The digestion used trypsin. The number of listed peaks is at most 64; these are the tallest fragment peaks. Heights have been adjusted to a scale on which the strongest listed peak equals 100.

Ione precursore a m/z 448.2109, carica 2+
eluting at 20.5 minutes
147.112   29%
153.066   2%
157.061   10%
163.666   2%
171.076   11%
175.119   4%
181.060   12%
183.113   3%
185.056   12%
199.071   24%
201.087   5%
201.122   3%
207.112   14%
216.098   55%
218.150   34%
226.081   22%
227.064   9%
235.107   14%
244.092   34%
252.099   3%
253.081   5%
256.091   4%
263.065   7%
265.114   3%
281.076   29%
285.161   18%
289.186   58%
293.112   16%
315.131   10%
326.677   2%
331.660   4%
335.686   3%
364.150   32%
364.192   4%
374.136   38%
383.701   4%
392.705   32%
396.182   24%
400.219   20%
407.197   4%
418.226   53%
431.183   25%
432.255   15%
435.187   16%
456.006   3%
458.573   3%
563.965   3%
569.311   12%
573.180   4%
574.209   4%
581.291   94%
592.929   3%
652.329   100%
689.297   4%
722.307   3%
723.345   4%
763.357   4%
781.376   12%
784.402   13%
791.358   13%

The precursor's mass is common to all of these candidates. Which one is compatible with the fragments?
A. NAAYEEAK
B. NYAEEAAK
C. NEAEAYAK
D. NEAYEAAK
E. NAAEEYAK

Final answer: D, NEAYEAAK. Matched b and y fragment ions: 3 for A, 5 for B, 7 for C, 9 for D and 3 for E.

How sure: 99%
Interpreted peaks: 652.329 is y6+; 581.291 is y5+; 289.186 is y3+; 216.098 is a2+; 418.226 is y4+; 244.092 is b2+; 218.150 is y2+; 364.150 is internal EAY; 147.112 is y1+; 226.081 is b2-H2O+; 400.219 is y4-H2O+; 435.187 is internal AYEA; 293.112 is internal YE; 207.112 is internal AY-CO; 235.107 is internal AY; 781.376 is y7+; 315.131 is b3+; 227.064 is b2-NH3+; 201.087 is internal EA; 763.357 is y7-H2O+; 201.122 is y2-NH3+